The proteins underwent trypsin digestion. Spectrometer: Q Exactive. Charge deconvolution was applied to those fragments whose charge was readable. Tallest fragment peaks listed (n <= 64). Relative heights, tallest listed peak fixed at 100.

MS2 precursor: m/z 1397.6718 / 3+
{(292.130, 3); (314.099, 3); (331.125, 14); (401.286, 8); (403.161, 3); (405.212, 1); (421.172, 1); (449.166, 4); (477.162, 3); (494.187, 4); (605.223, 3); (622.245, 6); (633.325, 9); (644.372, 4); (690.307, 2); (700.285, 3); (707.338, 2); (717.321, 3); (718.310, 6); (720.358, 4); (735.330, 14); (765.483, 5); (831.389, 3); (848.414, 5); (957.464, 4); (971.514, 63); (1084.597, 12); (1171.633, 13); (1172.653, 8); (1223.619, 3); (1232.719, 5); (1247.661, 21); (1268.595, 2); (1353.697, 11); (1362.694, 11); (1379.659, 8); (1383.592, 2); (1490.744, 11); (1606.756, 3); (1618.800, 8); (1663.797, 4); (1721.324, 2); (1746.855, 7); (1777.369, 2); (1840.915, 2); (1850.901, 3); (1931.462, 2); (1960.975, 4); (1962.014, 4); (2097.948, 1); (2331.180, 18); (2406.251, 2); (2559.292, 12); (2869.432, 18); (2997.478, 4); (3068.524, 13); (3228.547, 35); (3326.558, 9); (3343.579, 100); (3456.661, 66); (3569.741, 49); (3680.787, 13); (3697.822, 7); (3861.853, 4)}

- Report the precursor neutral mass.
  4189.994 Da, which is the difference m/z − 1.00728 multiplied by 3.

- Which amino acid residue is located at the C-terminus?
  The residue is arginine (R).

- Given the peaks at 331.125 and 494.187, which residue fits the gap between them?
  The gap comes to 163.062. The residue that fits is tyrosine (Y), residue mass 163.063.

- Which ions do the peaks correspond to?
  y3 401.29
y5 644.37
y8 971.51
y9 1084.60
y10 1247.66
y11 1362.69
y12 1490.74
y13 1618.80
y14 1746.86
y16 1960.98
y19 2331.18
y20(2+) 1223.62
y21 2559.29
y22(2+) 1353.70
y23 2869.43
y24 2997.48
y25 3068.52
y26 3228.55
y27 3343.58
y28 3456.66
y29 3569.74
y30 3697.82
b3 331.13
b4 494.19
b5 622.25
b6 735.33
b7 848.41
y27-17 3326.56
y27-17(2+) 1663.80
y30-17 3680.79
b3-17 314.10
b4-17 477.16
b5-17 605.22
b6-18 717.32
b6-17 718.31
b7-17 831.39
b17-18 2097.95
a6 707.34
internal YQ 292.13
internal EYQ-18 403.16
internal YQL 405.21
internal EYQ 421.17

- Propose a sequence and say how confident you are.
  SNEYQLIDC(cam)AQYFLDRVDTIQQQDYLPTEQDLLR
Certainty: very strong, 99%